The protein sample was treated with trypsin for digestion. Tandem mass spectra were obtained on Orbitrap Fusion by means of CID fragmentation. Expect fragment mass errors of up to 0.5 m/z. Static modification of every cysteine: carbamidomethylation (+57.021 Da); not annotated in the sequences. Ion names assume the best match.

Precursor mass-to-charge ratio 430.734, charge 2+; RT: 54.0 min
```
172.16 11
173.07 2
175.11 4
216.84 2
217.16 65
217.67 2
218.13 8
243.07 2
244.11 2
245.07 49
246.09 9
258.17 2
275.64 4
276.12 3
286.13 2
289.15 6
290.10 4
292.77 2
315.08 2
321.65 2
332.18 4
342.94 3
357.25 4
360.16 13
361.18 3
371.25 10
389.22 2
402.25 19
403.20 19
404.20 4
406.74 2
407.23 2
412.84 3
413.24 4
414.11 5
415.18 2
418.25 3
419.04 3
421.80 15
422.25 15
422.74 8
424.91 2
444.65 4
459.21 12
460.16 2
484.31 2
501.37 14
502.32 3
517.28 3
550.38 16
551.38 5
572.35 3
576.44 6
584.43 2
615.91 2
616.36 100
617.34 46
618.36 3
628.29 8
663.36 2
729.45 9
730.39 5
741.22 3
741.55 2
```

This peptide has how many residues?
The peptide is 7 residues long.

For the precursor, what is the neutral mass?
In daltons, 859.453, from (m/z − 1.00728) × 2.

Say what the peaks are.
175.11 y1, 217.16 a2, 245.07 b2, 289.15 y2, 332.18 a3, 360.16 b3, 361.18 b3+i, 402.25 y3, 421.80 parent-H2O(2+), 459.21 b4, 460.16 b4+i, 501.37 y4, 502.32 y4+i, 572.35 b5, 616.36 y5, 617.34 y5+i, 729.45 y6, 730.39 y6+i

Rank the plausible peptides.
- MIDVINR (very strong, 99%)

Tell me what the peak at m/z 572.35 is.
The ion at m/z 572.35 is b5, corresponding to the first 5 residues (MIDVI), charge 1+.